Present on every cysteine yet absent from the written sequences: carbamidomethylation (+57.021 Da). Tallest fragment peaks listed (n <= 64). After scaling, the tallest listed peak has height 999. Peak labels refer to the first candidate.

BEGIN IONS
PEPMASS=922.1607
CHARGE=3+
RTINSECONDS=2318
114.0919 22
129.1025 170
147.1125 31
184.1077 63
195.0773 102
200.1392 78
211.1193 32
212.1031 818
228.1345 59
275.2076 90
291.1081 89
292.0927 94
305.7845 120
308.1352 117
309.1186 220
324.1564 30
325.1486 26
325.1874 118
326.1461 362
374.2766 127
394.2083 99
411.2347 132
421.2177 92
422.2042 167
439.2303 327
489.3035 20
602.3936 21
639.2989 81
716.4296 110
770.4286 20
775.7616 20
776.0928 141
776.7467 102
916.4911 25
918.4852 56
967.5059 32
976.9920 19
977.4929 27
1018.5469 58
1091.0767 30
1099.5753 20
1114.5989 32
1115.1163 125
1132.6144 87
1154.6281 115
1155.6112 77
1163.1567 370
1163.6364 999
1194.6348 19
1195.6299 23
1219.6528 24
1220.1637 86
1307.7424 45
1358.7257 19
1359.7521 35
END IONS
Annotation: 129.1025 = y1-H2O, 147.1125 = y1, 184.1077 = a2, 195.0773 = b2-NH3, 200.1392 = int. NL-CO, 212.1031 = b2, 228.1345 = int. NL, 275.2076 = y2, 308.1352 = b3-H2O, 309.1186 = b3-NH3, 324.1564 = int. PPE, 325.1874 = int. PNL, 326.1461 = b3, 374.2766 = y3, 411.2347 = a4, 421.2177 = b4-H2O, 422.2042 = b4-NH3, 439.2303 = b4, 489.3035 = y4, 602.3936 = y5, 639.2989 = int. PPETVD, 716.4296 = y6, 916.4911 = p-NH3 3+, 918.4852 = y8, 967.5059 = b18 2+, 1114.5989 = y10-H2O, 1115.1163 = y20 2+, 1132.6144 = y10, 1154.6281 = y21-H2O 2+, 1163.6364 = y21 2+, 1220.1637 = y22 2+, 1359.7521 = y12
First choice: NPNLPPETVDSLKNILTSN(deam)NIDVKK
ID confidence: 85%
Next best: NPNLPPETVDSLKNILTSNN(deam)IDVKK, 5%
PTMs: deamidation on N19
Explained intensity: 77%
Bonds covered: 14 of 24
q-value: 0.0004
Protein: Apolipoprotein D (APOD, P05090)
Residues: 152-176

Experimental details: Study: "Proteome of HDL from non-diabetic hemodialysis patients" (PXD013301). The biological source of the sample is Homo sapiens. Sample details: material: HDL from plasma; clinical group: healthy control (potential kidney donor). The digesting enzyme was trypsin. Data were collected on Q Exactive.